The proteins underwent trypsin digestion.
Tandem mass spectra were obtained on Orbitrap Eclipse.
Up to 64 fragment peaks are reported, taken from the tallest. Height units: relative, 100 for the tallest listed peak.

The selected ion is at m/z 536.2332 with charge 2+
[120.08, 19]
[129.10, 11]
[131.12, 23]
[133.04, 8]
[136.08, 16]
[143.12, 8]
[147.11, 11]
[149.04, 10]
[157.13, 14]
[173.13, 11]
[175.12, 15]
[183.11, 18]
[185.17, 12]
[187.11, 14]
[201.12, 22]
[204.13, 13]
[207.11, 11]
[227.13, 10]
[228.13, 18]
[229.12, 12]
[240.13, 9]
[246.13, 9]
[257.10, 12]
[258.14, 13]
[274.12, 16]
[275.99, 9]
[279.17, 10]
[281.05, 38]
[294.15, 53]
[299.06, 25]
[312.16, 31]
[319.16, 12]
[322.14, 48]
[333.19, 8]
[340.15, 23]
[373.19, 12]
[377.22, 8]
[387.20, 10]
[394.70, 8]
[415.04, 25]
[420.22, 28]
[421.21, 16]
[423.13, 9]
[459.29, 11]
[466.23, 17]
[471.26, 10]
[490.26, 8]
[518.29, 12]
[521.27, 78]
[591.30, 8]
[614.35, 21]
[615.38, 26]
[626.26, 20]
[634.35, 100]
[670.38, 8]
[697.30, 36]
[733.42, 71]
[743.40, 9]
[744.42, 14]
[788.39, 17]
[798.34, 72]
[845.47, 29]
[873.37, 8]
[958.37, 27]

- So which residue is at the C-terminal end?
  Lysine, K.

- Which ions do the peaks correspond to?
  y_1 +K at 147.11, y_2 +G at 204.13, y_3 +D at 319.16, y_4 +F at 466.23, y_5 +C[Carbamidomethyl] at 626.26, y_6 +A at 697.30, y_7 +T at 798.34, y_8 +C[Carbamidomethyl] at 958.37, b_2 +LC[Carbamidomethyl] at 274.12, y_1-H2O at 129.10, y_2-NH3 at 187.11, y_6-H2O²⁺ at 340.15, a_2 at 246.13, internal-C[Carbamidomethyl]FD at 423.13, immonium F at 120.08, immonium C(cam) at 133.04

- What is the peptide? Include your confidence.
  1. LC[Carbamidomethyl]TAC[Carbamidomethyl]FDGK, high
Another precursor seems to contribute: LNTEGVAAAVK, charge 2, m/z 536.80; its peaks: b_2 at 228.13, y_5 at 459.29, y_7 at 615.38, y_8 at 744.42, y_9 at 845.47